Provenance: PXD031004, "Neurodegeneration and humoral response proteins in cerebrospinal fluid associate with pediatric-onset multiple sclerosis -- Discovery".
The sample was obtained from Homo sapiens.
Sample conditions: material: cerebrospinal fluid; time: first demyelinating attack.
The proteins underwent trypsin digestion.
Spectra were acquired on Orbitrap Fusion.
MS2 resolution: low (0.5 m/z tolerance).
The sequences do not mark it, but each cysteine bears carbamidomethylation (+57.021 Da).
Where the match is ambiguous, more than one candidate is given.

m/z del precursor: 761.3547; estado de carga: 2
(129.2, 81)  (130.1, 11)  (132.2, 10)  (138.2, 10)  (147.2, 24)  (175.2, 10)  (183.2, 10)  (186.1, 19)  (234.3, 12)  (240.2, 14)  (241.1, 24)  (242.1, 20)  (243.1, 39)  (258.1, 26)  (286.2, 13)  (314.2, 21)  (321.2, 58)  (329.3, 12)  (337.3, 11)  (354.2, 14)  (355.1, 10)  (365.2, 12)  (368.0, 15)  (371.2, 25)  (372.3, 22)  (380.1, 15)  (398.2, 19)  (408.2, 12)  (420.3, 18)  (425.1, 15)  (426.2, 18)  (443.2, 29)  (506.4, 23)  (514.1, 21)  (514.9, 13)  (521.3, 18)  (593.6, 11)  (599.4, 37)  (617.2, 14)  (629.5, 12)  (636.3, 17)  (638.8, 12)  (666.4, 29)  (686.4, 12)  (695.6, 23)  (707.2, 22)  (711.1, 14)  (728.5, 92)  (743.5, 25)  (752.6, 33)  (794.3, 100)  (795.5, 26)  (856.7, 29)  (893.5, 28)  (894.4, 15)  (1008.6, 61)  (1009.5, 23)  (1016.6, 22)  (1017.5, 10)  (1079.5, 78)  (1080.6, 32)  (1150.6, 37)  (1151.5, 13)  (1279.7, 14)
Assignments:
175.2,y1
243.1,b2-H2O
329.3,y4-NH3
380.1,a3
408.2,b3
426.2,y5-NH3
443.2,y5
521.3,b4
728.5,y8
752.6,prec-H2O^2+
794.3,b7
795.5,b7 13C
1079.5,b10
1080.6,b10 13C
Candidate sequences:
#1 EMFLMAAMGPPGGGR [0.90]
Molecular formula: C65H104N18O18S3 | Precursor mass error: +0.7 ppm | Matched intensity: 33% | Bonds covered: 5 of 14 | Measured neutral mass: 1520.695 Da